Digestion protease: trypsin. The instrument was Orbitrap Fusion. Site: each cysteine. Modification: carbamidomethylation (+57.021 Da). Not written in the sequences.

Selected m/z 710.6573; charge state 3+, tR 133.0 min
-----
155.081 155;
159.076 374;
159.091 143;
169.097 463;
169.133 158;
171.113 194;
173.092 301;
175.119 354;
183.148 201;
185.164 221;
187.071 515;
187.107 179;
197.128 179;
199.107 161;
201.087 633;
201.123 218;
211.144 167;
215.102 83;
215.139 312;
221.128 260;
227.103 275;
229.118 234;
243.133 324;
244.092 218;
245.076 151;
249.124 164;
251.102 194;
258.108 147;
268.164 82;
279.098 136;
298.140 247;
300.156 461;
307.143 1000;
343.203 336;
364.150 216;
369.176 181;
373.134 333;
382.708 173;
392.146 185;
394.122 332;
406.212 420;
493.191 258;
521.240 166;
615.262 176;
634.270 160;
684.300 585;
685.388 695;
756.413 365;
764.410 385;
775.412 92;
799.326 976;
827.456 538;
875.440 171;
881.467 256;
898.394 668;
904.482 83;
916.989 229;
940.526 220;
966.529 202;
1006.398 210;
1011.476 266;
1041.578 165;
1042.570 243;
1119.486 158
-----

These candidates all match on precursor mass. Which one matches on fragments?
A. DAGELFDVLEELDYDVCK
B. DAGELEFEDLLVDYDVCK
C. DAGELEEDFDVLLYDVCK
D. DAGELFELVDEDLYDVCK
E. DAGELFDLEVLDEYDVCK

(B)

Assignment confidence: high, 99%
Peaks accounted for: 307.143: y2, 406.212: y3, 521.240: y4, 684.300: y5, 799.326: y6, 898.394: y7, 1011.476: y8, 187.071: b2, 244.092: b3, 373.134: b4, 615.262: b6, 1006.398: b9, 1119.486: b10, 159.076: a2, 258.108: internal AGE, 300.156: internal GEL, 392.146: internal FED, 394.122: internal DYD, 493.191: internal VDYD